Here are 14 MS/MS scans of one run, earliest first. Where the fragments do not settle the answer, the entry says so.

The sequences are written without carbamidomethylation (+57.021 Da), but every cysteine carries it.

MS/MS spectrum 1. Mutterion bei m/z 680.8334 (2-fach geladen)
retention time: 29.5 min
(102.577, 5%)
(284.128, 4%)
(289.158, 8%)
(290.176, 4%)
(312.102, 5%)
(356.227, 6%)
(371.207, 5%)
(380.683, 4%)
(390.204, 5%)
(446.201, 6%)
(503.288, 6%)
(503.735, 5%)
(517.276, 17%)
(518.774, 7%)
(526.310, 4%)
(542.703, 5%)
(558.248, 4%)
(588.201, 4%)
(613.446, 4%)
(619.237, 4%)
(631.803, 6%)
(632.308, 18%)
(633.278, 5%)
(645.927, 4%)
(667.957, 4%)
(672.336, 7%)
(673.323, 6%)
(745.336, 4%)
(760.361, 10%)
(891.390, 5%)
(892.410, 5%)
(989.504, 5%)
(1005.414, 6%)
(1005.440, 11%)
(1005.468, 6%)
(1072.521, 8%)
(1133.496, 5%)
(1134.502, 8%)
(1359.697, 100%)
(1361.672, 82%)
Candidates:
* VKQNMQDLDNR - confident, 99%
Share of listed intensity explained: 25%
Source protein: Protein yop1 (yop1, Q9UU91)
Taxon: Schizosaccharomyces pombe
Annotation: y2 (289.158), b3 (356.227), y6^2 (380.683), y7^2 (446.201), y4 (517.276), y9-H2O^2 (558.248), y5 (632.308), y6 (760.361), y7 (891.390), y8 (1005.440), b9 (1072.521), y9 (1133.496)

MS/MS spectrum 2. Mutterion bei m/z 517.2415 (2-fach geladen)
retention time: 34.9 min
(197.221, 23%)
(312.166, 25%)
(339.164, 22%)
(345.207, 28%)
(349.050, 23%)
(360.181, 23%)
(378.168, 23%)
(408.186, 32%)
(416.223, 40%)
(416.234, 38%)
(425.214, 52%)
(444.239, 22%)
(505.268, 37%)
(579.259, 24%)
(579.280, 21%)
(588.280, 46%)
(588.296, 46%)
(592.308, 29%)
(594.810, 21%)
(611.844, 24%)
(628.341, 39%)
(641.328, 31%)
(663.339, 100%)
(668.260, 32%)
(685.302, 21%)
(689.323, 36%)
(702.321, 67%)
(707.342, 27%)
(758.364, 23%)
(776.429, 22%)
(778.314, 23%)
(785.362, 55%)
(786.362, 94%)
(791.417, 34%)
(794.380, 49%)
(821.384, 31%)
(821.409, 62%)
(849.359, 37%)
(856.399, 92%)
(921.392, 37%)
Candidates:
* IAM[Oxidation]NYYSR - confident, 99%
Share of listed intensity explained: 27%
Source protein: Putative ERAD-associated E3 ubiquitin-protein ligase component (SPBC28F2.08c, Q9USV0)
Taxon: Schizosaccharomyces pombe
Annotation: y3-NH3 (408.186), y3 (425.214), y4 (588.280), y5-NH3 (685.302), y5 (702.321), y6-CH4SO (785.362), y6 (849.359), y7-CH4SO (856.399)

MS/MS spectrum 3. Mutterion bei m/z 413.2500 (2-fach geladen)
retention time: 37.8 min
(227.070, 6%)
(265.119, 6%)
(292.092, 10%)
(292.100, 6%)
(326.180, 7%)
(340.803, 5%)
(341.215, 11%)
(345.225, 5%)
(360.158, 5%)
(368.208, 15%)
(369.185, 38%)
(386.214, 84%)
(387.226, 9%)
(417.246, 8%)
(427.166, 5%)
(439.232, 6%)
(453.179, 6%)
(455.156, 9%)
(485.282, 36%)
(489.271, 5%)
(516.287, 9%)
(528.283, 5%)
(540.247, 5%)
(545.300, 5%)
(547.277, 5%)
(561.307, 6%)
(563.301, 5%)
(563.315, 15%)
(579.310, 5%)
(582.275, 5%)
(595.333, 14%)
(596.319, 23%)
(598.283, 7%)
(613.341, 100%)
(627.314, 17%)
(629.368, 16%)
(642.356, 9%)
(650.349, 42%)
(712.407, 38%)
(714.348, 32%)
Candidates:
* IVQVPGGR - confident, 99%
Share of listed intensity explained: 51%
Source protein: Uncharacterized J domain-containing protein C2E1P5.03 (SPAC2E1P5.03, Q9P7C1)
Taxon: Schizosaccharomyces pombe
Annotation: b3 (341.215), y4-NH3 (369.185), y4 (386.214), y5 (485.282), y6-NH3 (596.319), y6 (613.341), y7 (712.407)

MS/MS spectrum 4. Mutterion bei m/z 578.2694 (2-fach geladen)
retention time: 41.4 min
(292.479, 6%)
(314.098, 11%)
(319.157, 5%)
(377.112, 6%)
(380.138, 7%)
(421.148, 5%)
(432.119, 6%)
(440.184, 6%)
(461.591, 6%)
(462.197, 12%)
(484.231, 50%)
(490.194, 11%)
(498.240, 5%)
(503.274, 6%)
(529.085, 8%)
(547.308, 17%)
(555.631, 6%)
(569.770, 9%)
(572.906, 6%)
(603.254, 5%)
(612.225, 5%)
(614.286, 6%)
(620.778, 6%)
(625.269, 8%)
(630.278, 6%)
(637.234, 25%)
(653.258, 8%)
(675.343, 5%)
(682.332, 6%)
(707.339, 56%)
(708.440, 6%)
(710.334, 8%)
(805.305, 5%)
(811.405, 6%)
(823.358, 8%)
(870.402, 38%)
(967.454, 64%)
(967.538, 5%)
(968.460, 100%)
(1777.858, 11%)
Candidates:
* STPYCTDIAK - probable, 90%
Share of listed intensity explained: 42%
Source protein: 2-oxoglutarate dehydrogenase, mitochondrial (kgd1, O74378)
Taxon: Schizosaccharomyces pombe
Annotation: int(CTD) (377.112), y8^2 (484.231), int(CTDI) (490.194), y5 (547.308), y6 (707.339), y7 (870.402), y8 (967.454)

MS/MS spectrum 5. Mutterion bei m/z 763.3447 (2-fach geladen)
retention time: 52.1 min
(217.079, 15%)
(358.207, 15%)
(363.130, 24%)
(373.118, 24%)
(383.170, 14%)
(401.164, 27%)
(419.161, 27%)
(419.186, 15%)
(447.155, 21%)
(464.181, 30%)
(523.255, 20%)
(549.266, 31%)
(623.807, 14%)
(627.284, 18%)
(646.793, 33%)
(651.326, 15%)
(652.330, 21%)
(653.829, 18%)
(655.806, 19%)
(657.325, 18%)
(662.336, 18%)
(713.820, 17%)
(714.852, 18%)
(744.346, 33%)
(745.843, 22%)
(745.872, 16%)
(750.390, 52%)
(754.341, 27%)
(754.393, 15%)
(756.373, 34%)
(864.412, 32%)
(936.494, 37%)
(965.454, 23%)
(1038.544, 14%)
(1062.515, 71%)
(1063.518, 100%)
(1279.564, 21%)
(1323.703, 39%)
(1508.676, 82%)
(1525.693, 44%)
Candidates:
* TNM[Oxidation]TPTSDLEICK - confident, 99%
Share of listed intensity explained: 35%
Source protein: Meiotically up-regulated gene 99 protein, mitochondrial (mug99, Q9P6M7)
Taxon: Schizosaccharomyces pombe
Annotation: b3 (363.130), int(PTSD) (401.164), b4-NH3 (447.155), b4 (464.181), y9-NH3^2 (523.255), y4 (549.266), y11-H2O^2 (646.793), y11^2 (655.806), p-H2O^2 (754.341), y7 (864.412), y8 (965.454), y9 (1062.515), p (1525.693)

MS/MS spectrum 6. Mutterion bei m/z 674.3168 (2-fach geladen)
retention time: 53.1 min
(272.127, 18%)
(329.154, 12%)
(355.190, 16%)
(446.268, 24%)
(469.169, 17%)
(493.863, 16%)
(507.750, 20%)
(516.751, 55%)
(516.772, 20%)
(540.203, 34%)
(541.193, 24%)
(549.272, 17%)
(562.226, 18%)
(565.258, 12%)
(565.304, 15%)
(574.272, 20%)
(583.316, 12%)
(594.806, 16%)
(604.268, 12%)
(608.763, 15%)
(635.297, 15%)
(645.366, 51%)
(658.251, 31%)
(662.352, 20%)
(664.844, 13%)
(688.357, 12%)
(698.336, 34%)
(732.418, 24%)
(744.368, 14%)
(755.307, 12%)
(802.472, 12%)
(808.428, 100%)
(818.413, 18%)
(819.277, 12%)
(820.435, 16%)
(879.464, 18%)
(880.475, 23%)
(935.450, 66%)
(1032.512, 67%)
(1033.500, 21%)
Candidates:
* [Gln->pyro-Glu]-QQDNAYQASLAR - probable, 90%
Share of listed intensity explained: 25%
Source protein: UBX domain-containing protein 10 (ucp10, O74498)
Taxon: Schizosaccharomyces pombe
Annotation: y4 (446.268), b4 (469.169), b5 (540.203), y6 (645.366), y7 (808.428), y8 (879.464)

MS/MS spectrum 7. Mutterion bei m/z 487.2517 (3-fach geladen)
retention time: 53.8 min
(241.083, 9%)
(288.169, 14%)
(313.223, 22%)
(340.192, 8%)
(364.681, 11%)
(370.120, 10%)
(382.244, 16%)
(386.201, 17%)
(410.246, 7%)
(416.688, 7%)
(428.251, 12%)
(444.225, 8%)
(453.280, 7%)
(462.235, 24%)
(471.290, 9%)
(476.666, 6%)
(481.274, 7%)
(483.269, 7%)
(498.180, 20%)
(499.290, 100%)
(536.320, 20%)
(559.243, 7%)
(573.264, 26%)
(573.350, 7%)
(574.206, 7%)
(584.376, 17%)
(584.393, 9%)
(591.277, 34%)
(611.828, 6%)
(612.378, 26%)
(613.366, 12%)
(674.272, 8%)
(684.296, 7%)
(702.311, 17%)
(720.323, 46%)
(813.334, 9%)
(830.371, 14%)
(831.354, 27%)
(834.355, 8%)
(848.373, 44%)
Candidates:
* KAIDAIQEEEWK - confident, 99%
Share of listed intensity explained: 66%
Source protein: MICOS complex subunit mic19 (mic19, P87150)
Taxon: Schizosaccharomyces pombe
Annotation: b3 (313.223), b4-H2O (410.246), b4 (428.251), y3-H2O (444.225), y3 (462.235), a5 (471.290), b5-H2O (481.274), b5 (499.290), y4-H2O (573.264), a6 (584.376), y4 (591.277), b6 (612.378), y5-H2O (702.311), y5 (720.323), y6-H2O (830.371), y6-NH3 (831.354), y6 (848.373)

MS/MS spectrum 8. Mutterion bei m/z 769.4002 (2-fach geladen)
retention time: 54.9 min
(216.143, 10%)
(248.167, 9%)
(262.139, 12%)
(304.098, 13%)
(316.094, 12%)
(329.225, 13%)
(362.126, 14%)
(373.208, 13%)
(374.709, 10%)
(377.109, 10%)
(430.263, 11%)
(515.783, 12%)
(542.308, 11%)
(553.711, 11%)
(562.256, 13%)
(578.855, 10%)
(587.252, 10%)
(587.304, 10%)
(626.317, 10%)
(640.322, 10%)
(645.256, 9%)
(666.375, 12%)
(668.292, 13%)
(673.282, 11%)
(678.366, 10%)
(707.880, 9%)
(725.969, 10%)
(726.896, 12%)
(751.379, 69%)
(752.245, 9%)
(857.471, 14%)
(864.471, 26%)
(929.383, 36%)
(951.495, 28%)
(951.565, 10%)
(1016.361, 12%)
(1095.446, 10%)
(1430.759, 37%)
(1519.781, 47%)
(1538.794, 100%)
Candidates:
* SKIEESLTGPSFSR - possible, 60%
* anything else - possible, 40%
Annotation: b5 (587.304), y7 (751.379), y8 (864.471), y9 (951.495)

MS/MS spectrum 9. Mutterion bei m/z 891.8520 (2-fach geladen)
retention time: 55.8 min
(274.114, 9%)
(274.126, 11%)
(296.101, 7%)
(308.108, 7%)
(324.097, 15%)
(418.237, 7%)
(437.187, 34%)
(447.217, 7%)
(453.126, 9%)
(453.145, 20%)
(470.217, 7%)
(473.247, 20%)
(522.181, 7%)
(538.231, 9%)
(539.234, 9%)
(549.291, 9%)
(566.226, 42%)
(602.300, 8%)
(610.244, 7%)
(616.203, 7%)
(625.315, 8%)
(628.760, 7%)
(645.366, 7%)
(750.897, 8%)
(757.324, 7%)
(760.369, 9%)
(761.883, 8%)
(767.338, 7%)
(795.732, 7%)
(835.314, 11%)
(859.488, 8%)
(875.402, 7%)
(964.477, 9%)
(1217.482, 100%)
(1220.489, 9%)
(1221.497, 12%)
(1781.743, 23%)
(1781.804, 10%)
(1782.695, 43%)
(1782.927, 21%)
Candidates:
* ICYEPCDNEEYYK - probable, 90%
Share of listed intensity explained: 52%
Source protein: Phosphatidylinositol 4-kinase lsb6 (lsb6, Q9UT42)
Taxon: Schizosaccharomyces pombe
Annotation: b2 (274.126), b3 (437.187), int(CYE) (453.145), y3 (473.247), a4 (538.231), b4 (566.226), int(PCDNE) (616.203), y12^2 (835.314), y9 (1217.482), p (1782.695)

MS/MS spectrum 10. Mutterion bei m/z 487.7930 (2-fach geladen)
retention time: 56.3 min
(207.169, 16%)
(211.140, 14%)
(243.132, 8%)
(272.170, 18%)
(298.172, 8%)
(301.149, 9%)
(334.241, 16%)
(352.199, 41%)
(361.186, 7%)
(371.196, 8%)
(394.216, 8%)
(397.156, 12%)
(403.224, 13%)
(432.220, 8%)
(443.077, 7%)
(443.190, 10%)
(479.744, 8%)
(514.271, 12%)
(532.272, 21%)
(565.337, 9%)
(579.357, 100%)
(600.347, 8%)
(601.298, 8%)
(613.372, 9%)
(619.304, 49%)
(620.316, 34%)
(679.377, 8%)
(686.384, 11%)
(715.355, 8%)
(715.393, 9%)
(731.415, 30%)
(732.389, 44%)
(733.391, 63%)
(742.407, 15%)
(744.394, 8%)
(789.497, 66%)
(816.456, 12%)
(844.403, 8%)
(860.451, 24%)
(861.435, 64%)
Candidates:
* GQPLPLPPR - probable, 90%
Share of listed intensity explained: 28%
Source protein: CUE domain-containing protein 4, mitochondrial (SPCC4G3.13c, P87238)
Taxon: Schizosaccharomyces pombe
Annotation: y2 (272.170), y3-NH3 (352.199), y5 (579.357), b7-NH3 (686.384), y7 (789.497)

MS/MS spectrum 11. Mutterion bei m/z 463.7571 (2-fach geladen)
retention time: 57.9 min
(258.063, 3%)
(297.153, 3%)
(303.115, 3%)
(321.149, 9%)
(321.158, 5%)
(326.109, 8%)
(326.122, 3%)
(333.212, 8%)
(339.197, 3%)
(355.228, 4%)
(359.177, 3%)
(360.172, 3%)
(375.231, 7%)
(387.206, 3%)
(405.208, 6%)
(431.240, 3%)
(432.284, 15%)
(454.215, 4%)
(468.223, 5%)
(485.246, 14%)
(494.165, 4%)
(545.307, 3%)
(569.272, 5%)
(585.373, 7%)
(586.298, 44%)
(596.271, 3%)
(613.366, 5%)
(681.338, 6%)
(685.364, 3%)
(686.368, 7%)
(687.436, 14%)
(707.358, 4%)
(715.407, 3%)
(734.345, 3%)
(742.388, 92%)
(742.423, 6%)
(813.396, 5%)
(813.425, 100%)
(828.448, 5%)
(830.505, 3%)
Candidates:
* IAGVTFYR - confident, 99%
Share of listed intensity explained: 62%
Source protein: GPI-anchored wall transfer protein 1 (gwt1, Q9UTL4)
Taxon: Schizosaccharomyces pombe
Annotation: y2-NH3 (321.158), y3-NH3 (468.223), y3 (485.246), y4-NH3 (569.272), y4 (586.298), y5 (685.364), y6 (742.388), y7 (813.425)

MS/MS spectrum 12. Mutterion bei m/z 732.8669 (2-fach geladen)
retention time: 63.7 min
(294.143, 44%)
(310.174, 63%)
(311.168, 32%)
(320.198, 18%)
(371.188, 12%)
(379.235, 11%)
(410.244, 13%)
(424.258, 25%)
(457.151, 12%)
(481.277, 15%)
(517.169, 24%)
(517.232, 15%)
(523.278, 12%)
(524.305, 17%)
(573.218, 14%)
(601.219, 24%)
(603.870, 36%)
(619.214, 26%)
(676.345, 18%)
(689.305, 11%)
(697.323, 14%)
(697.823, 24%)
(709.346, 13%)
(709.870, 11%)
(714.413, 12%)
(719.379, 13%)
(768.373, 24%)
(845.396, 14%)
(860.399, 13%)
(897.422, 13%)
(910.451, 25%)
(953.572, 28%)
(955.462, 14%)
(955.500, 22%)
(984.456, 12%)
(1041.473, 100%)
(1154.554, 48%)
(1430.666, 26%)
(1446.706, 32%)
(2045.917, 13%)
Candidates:
* NPVLGSEEDTLKY - confident, 99%
Share of listed intensity explained: 43%
Source protein: Protoheme IX farnesyltransferase, mitochondrial (cox10, Q9Y7Y4)
Taxon: Schizosaccharomyces pombe
Annotation: b3-NH3 (294.143), y2 (310.174), b3 (311.168), b4 (424.258), b5 (481.277), y4 (524.305), y6 (768.373), y7 (897.422), y8 (984.456), y9 (1041.473), y10 (1154.554)

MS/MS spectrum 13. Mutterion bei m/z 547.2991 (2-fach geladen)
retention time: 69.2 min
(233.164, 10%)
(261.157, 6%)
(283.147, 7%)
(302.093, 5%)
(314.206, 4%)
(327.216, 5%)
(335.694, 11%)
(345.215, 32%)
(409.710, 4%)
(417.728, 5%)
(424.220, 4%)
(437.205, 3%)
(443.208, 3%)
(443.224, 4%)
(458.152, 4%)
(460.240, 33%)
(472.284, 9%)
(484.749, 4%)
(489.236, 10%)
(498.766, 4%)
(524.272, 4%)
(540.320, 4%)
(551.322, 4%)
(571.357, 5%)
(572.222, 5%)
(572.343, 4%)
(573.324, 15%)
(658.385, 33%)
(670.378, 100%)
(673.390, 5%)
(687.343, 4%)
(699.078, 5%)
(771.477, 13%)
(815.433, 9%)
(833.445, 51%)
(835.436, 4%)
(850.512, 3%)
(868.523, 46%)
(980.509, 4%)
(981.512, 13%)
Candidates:
* IFYPLDPTK - confident, 99%
Share of listed intensity explained: 59%
Source protein: Putative phospholipase A2 (plg7, Q9URV1)
Taxon: Schizosaccharomyces pombe
Annotation: a2 (233.164), b2 (261.157), y6^2 (335.694), y3 (345.215), b3 (424.220), y4-NH3 (443.208), y4 (460.240), int(YPLD) (489.236), int(PLDPT) (524.272), y5 (573.324), y6 (670.378), y7-H2O (815.433), y7 (833.445), y8 (980.509)

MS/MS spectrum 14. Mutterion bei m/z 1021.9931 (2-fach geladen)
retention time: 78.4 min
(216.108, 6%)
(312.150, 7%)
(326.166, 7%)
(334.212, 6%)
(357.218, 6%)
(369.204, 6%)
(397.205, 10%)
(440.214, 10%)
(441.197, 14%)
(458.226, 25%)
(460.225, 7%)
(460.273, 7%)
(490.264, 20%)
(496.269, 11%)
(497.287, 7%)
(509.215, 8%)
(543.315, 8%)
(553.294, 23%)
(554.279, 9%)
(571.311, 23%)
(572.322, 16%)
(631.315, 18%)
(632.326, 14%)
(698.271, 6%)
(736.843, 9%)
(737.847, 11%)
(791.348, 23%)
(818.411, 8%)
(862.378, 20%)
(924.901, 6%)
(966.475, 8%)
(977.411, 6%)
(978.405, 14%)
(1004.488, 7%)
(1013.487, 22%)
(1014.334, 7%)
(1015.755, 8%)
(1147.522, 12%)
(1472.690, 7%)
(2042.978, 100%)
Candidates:
* QSIELPDIAVDACPSNASR - probable, 90%
Share of listed intensity explained: 61%
Source protein: Uncharacterized helicase C694.02 (SPAC694.02, Q9P7T8)
Taxon: Schizosaccharomyces pombe
Annotation: b4-H2O (440.214), b4-NH3 (441.197), b4 (458.226), a5 (543.315), b5-H2O (553.294), b5-NH3 (554.279), b5 (571.311), y6 (631.315), y14^2 (736.843), y7 (791.348), y8 (862.378), y9 (977.411), p-NH3^2 (1013.487), y11 (1147.522), y14 (1472.690), p (2042.978)

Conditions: The sample was obtained from Schizosaccharomyces pombe 927. Conditions of this sample: material: mitochondria; extract: anti-cMyc immunoprecipitate. For digestion, trypsin was used. Instrument | timsTOF Pro.